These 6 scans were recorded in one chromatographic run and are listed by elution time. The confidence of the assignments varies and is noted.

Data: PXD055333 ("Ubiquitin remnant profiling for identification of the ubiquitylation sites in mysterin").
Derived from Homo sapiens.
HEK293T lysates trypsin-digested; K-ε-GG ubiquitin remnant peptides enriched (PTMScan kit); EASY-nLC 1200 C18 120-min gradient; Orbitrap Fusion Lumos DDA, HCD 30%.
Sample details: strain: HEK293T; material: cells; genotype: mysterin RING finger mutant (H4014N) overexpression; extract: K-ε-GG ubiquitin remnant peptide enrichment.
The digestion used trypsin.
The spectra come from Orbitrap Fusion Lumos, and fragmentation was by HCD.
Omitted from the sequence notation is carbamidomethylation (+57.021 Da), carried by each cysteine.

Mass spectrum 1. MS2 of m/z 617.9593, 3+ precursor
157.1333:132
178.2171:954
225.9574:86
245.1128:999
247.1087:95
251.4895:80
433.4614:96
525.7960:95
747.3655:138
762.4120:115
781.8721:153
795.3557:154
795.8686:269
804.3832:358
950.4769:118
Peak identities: 245.11 = y2 | 950.48 = b8 | 747.37 = b12 2+ | 804.38 = b13 2+ | 795.87 = b13-NH3 2+ | 157.13 = a2
Sequences that fit:
  ALQHSYLHK[GG]DEGNPE | 60%

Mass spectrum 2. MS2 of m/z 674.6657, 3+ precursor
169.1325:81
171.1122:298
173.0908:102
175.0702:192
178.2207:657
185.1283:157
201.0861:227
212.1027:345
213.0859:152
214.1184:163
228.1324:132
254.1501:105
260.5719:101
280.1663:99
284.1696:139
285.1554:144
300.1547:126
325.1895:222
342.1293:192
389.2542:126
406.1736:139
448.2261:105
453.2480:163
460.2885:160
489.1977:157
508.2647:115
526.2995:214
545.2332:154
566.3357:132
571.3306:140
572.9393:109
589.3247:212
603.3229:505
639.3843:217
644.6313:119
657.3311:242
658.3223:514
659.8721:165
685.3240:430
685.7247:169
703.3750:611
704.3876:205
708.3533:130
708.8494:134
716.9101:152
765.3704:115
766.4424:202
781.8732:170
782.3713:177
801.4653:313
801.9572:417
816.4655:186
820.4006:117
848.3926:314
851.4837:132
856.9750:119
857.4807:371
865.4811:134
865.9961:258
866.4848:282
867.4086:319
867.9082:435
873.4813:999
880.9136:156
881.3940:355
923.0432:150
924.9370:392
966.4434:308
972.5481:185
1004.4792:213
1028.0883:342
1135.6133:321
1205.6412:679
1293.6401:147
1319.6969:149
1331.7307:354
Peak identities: 389.25 = y2 | 460.29 = y3 | 703.38 = y5 | 816.47 = y6 | 873.48 = y7 | 972.55 = y8 | 1135.61 = y9 | 1331.73 = y11 | 175.07 = a2
Sequences that fit:
  DSPDEFPVYVGINEAK[GG]K | 75%
  DSPDEFPVYVGINEAKK[GG] | 20%
Positional isomers that this scan does not fully resolve.
Protein's organism: Homo sapiens

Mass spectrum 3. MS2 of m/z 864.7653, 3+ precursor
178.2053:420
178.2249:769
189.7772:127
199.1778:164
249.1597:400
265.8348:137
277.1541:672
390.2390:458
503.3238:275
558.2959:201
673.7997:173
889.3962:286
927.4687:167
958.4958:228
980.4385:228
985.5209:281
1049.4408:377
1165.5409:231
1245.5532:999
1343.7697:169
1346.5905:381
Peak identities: 558.30 = y5 | 889.40 = y8 | 1049.44 = y9 | 1245.55 = y11 | 1346.59 = y12 | 673.80 = y12 2+ | 277.15 = b2 | 390.24 = b3 | 503.32 = b4 | 980.44 = y16-NH3 2+ | 249.16 = a2
Sequences that fit:
  YLILLQEMK[GG]TPVCSEDQGPTR | 90%
Protein's organism: Homo sapiens

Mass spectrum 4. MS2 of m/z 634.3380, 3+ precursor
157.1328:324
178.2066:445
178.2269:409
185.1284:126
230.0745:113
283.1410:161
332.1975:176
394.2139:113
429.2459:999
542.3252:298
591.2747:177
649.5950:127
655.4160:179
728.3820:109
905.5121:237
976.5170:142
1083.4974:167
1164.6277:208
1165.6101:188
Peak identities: 429.25 = y4 | 542.33 = y5 | 655.42 = y6 | 905.51 = y8 | 185.13 = b2 | 332.20 = b3 | 157.13 = a2 | 283.14 = PGQ internal
Sequences that fit:
  ALFYK[GG]GMASYLLPGQK | 90%
Protein's organism: Homo sapiens

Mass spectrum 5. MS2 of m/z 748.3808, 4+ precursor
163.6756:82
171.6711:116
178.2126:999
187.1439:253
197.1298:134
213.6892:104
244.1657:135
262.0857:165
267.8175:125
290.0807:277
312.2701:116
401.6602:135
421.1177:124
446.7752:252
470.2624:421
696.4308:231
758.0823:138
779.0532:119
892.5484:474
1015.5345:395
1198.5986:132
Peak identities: 244.17 = y2 | 470.26 = y4 | 696.43 = y6 | 892.55 = y8 | 446.78 = y8 2+ | 290.08 = b2 | 421.12 = b3 | 262.09 = a2 | 197.13 = PV internal
Sequences that fit:
  CEMPELVQHK[GG]LDDIFEPVLIPEPK | 90%
Protein's organism: Homo sapiens

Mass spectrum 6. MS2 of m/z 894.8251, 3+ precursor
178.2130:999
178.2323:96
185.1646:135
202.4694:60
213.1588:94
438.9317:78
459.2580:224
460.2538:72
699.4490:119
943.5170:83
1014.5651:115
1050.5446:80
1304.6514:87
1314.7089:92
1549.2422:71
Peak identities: 459.26 = y4 | 943.52 = y7 | 1014.57 = y8 | 213.16 = b2 | 185.16 = a2
Sequences that fit:
  VLSTYDIVITTYSLVAK[GG]EIPTNK | 60%